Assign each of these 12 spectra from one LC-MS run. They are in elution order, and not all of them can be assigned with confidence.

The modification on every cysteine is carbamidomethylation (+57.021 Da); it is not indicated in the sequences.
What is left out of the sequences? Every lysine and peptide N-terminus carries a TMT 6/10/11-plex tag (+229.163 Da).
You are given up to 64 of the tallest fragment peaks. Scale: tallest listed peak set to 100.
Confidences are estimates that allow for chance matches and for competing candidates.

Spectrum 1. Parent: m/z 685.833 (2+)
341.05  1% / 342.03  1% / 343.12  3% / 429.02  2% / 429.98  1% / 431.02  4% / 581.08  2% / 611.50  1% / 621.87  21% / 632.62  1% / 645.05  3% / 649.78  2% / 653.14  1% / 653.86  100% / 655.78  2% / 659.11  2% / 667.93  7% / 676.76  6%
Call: QSLM(ox)EM(ox)QSR
Match confidence: tentative
Interpreted peaks: prec-H2O++ (676.76)

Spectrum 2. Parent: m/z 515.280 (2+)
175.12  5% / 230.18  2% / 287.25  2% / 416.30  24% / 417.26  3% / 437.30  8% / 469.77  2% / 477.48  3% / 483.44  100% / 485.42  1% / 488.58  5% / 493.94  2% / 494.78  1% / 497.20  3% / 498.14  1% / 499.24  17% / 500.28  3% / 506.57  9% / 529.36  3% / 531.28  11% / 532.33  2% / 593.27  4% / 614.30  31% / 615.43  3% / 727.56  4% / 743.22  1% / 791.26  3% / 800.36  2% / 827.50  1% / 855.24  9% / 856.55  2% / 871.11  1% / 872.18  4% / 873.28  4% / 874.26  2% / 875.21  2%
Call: GPDDLQR
Match confidence: fairly confident
Interpreted peaks: y1 (175.12), y3 (416.30), y3 13C (417.26), b3 (499.24), b3 13C (500.28), prec-H2O++ (506.57), y4 (531.28), y4 13C (532.33), b4 (614.30), b4 13C (615.43), b5 (727.56), b6 (855.24)

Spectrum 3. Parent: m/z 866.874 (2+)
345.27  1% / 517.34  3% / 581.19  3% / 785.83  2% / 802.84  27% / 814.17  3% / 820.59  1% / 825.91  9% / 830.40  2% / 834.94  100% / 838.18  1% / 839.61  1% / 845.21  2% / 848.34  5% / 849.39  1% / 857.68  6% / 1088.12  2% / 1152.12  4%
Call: DLSM(ox)SEEDQM(ox)MR
Match confidence: doubtful
Alternatives: DLSM(ox)SEEDQMM(ox)R (doubtful)
Interpreted peaks for the leading candidate: a3 (517.34), y4 (581.19), prec-H2O++ (857.68)

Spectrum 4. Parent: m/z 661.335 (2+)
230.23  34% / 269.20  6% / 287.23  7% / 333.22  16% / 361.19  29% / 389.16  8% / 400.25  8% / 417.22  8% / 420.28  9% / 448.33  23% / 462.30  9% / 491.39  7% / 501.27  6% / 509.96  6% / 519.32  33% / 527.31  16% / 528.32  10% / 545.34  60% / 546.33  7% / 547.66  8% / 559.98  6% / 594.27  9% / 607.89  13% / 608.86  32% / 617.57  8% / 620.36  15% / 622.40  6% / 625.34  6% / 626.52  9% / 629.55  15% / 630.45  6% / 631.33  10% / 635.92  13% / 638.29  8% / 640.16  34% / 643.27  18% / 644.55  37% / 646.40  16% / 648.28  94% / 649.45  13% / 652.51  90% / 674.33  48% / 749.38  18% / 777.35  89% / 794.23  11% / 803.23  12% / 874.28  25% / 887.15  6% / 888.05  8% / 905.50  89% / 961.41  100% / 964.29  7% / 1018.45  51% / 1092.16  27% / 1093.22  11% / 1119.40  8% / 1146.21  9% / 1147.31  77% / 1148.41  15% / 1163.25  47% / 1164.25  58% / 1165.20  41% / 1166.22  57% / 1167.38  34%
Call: MSAEEQLER
Match confidence: confident
Interpreted peaks: y2-NH3 (287.23), a1 (333.22), b1 (361.19), y3-NH3 (400.25), y3 (417.22), a2 (420.28), b2 (448.33), a3 (491.39), b3-H2O (501.27), b3 (519.32), y4-H2O (527.31), y4 (545.34), y4 13C (546.33), a4 (620.36), b4 (648.28), b4 13C (649.45), prec-H2O++ (652.51), y5 (674.33), a5 (749.38), b5 (777.35), y6 (803.23), y7 (874.28), b6 (905.50), y8 (961.41), b7 (1018.45)

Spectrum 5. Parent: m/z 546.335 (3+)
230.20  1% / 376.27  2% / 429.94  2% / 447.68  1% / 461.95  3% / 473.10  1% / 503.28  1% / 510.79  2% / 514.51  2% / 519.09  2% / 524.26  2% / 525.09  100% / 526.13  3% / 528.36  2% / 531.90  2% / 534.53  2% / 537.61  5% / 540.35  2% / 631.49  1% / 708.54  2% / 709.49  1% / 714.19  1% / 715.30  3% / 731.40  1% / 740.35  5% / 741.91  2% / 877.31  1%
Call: KM(ox)TSPLEK
Match confidence: fairly confident
Interpreted peaks: b4++ (461.95), b5++ (510.79), y4 (715.30)

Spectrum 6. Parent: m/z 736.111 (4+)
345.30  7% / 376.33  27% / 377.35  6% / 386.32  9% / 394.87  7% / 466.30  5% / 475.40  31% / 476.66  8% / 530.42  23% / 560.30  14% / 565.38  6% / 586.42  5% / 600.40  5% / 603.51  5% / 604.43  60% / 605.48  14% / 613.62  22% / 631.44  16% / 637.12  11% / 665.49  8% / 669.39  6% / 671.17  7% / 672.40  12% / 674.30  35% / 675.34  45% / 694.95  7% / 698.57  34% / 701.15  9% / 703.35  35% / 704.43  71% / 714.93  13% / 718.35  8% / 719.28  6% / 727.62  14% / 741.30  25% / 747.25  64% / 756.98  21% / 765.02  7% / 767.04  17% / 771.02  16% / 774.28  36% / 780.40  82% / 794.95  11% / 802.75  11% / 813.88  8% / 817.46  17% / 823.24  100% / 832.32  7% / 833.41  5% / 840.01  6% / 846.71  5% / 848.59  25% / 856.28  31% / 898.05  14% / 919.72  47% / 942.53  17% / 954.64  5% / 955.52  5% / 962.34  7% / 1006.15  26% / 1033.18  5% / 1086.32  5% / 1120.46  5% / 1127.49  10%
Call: GASDNPCSEVYHGPHANSEVEVK
Match confidence: confident
Interpreted peaks: y1 (376.33), y1 13C (377.35), y2 (475.40), b4 (560.30), y3-H2O (586.42), y3 (604.43), y3 13C (605.48), b15+++ (613.62), b16+++ (637.12), b5 (674.30), b17+++ (675.34), y11++ (698.57), y4 (703.35), b18+++ (704.43), b19+++ (747.25), y18+++ (756.98), b12-H2O++ (765.02), y12++ (767.04), b12++ (774.28), b20+++ (780.40), y19+++ (794.95), b13++ (802.75), b21+++ (823.24), y13++ (848.59), y14++ (898.05), b15++ or y6 (919.72), y16++ (1006.15), y17++ (1086.32)

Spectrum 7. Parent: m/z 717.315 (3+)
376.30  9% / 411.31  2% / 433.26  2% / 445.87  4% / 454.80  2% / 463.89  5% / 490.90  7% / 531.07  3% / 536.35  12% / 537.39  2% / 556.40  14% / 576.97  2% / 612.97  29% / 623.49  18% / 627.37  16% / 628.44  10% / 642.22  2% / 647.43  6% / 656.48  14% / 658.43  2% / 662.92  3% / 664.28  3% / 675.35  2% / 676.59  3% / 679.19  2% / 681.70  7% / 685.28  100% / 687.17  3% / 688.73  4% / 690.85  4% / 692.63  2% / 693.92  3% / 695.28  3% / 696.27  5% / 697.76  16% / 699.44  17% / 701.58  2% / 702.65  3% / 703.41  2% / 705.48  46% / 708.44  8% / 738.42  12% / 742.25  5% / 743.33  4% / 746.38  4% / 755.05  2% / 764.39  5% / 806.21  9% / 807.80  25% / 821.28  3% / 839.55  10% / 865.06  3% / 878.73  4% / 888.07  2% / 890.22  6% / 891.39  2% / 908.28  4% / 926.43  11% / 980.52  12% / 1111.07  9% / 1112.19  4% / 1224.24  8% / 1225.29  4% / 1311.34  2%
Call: CECGEDMLSTDSCK
Match confidence: confident
Interpreted peaks: y1 (376.30), y6++ (463.89), y2 (536.35), y2 13C (537.39), b7++ (556.40), b8++ (612.97), y3 (623.49), b9++ (656.48), b3 (679.19), b10-H2O++ (697.76), y4 (738.42), b11++ (764.39), y5 (839.55), b13++ (888.07), y6 (926.43), b6 (980.52)

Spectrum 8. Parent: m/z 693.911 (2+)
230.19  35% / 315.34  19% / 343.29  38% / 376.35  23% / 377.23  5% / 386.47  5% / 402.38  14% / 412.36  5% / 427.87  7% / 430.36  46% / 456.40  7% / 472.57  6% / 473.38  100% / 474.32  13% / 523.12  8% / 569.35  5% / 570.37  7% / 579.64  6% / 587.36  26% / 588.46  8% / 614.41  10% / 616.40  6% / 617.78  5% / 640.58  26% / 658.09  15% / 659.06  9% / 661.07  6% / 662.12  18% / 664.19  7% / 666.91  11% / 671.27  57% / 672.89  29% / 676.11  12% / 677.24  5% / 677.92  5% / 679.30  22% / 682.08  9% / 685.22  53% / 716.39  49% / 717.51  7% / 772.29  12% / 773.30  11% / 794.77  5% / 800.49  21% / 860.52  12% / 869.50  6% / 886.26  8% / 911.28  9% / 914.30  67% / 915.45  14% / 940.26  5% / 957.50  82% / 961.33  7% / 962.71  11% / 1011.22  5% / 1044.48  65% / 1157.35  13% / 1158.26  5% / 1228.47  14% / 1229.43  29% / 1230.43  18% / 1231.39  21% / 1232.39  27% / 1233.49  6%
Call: LSPSWNPK
Match confidence: confident
Interpreted peaks: a1 (315.34), b1 (343.29), y1 (376.35), y1 13C (377.23), a2 (402.38), b2-H2O (412.36), b2 (430.36), y2-NH3 (456.40), y2 (473.38), y2 13C (474.32), y3-H2O (569.35), y3-NH3 (570.37), y3 (587.36), y3 13C (588.46), b4 (614.41), prec-H2O++ (685.22), b5 (800.49), y5 (860.52), y6 (957.50), y7 (1044.48)

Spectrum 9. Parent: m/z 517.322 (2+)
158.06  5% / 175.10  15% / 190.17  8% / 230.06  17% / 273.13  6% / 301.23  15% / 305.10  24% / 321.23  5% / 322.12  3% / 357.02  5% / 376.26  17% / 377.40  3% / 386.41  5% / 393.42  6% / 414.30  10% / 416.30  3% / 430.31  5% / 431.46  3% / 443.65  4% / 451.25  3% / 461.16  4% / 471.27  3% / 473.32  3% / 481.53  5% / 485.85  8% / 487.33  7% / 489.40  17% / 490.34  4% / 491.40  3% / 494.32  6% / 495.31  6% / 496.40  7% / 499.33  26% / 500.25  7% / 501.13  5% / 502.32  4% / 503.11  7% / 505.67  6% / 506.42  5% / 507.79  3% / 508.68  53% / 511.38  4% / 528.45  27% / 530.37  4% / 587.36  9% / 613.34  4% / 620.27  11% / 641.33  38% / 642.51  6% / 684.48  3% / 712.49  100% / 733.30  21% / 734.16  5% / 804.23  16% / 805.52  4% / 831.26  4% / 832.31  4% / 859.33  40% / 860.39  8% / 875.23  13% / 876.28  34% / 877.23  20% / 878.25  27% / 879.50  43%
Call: ALNLAFR
Match confidence: confident
Interpreted peaks: y1-NH3 (158.06), y1 (175.10), a1 (273.13), b1 (301.23), y2-NH3 (305.10), y3-NH3 (376.26), y3-NH3 13C (377.40), a2 (386.41), b2 (414.30), y4-NH3 (489.40), y4-NH3 13C (490.34), y4 (506.42), prec-H2O++ (508.68), b3-NH3 (511.38), b3 (528.45), y5 (620.27), b4 (641.33), b4 13C (642.51), b5 (712.49), y6 (733.30), y6 13C (734.16), b6 (859.33), b6 13C (860.39)

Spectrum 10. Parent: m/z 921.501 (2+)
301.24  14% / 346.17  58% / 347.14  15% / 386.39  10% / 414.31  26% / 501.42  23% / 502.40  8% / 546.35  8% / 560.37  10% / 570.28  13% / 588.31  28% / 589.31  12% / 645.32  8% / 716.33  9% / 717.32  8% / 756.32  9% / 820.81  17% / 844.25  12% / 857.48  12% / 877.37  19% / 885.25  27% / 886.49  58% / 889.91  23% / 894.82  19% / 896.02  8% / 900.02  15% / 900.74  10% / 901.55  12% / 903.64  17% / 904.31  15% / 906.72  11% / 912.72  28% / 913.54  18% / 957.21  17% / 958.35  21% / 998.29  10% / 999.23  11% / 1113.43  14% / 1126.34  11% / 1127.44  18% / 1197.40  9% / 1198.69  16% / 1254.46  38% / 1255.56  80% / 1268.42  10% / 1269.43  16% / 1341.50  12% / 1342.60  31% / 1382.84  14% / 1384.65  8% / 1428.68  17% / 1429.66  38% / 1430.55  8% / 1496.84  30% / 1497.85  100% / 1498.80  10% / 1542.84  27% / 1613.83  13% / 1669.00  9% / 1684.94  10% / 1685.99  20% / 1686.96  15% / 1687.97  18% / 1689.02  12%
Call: ALSSPAELQAAIDGNR
Match confidence: confident
Interpreted peaks: b1 (301.24), y3 (346.17), a2 (386.39), b2 (414.31), b3 (501.42), b3 13C (502.40), a4 (560.37), b4-H2O (570.28), b4 (588.31), b4 13C (589.31), y6 (645.32), y7 (716.33), b6 (756.32), y8 (844.25), a7 (857.48), b7 (885.25), prec-H2O++ (912.72), y12 (1254.46), y13 (1341.50), y14 (1428.68), b13 (1496.84)

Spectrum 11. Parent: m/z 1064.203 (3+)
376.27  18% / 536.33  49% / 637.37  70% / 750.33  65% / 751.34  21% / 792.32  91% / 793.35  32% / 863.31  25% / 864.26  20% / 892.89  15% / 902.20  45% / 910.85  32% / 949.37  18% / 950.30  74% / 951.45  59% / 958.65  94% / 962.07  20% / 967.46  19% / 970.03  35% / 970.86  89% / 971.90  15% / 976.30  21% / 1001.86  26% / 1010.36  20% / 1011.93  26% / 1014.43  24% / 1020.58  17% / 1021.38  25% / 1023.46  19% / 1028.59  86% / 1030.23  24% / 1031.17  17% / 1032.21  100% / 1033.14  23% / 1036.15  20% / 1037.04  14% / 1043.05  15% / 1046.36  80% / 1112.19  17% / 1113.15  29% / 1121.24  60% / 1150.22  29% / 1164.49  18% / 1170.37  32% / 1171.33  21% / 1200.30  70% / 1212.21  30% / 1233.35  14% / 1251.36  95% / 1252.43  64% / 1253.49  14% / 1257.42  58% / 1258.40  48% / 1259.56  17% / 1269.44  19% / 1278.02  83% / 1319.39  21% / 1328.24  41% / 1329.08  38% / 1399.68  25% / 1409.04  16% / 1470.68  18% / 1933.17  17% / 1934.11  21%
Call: TSESGTPSSSTPQENTISGYSLLTCK
Match confidence: confident
Interpreted peaks: y1 (376.27), y2 (536.33), y3 (637.37), y4 (750.33), y4 13C (751.34), b6 (792.32), b6 13C (793.35), y5 (863.31), b16++ (910.85), y6 (950.30), b17-H2O++ (958.65), b17++ (967.46), y15++ (970.86), b8 (976.30), b18-H2O++ (1001.86), y16-H2O++ (1011.93), y16++ (1021.38), b20++ (1121.24), b10 (1150.22), b21++ (1164.49), y8 (1170.37), y8 13C (1171.33), y20++ (1200.30), b22-H2O++ (1212.21), b11-H2O (1233.35), b11 (1251.36), b11 13C (1252.43), y9 (1257.42), y9 13C (1258.40), b23++ (1278.02), b24++ (1328.24)

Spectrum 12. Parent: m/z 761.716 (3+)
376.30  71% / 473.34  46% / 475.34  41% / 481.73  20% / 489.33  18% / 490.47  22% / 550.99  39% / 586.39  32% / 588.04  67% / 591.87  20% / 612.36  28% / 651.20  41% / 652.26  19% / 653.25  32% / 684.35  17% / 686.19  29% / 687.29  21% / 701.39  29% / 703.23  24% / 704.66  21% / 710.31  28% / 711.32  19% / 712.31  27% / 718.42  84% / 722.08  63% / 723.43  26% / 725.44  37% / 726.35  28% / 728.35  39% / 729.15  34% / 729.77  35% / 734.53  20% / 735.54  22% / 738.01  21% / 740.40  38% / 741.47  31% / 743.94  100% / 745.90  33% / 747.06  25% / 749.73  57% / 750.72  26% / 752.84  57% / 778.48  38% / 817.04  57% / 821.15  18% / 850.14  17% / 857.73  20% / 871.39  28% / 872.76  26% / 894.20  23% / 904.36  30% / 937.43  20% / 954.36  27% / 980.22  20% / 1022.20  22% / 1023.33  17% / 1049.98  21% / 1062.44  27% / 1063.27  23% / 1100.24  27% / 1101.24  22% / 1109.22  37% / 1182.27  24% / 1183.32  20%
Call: YMELTIEPVQQAGCSATR
Match confidence: fairly confident
Interpreted peaks: y11++ (588.04), y6 (651.20), b3 or b9++ (653.25), y7 (722.08), b12++ (817.04), y8 (850.14), b6 (980.22)

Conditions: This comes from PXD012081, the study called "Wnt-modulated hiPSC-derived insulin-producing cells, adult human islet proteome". The sample analysed here came from Homo sapiens. The study tests whether modulating Wnt signalling (WNT3A, WNT4, WNT5A, WNT5B, WNT5A plus WNT5B, or the tankyrase inhibitor G007-LK) helps hiPSC-derived stage 7 insulin-producing cells mature toward adult human islets. Cells from three hiPSC lines at stages S6, S7 day 7, S7 day 14 and Wnt-modulated S7 cells, together with pooled adult human islets, were compared by TMT 11-plex global proteomics. Each LC-MS run is one basic-pH fraction of a multiplexed pool, so each run holds all conditions. Sample details: run type: fraction series; material: hiPSC-derived pancreatic endocrine cells and adult pancreatic islets (mixed in TMT pool); extract: basic pH reversed-phase peptide fraction. The enzyme used for digestion was trypsin. MS instrument: Orbitrap Fusion | fragmentation: CID. Fragment tolerance: 0.5 m/z.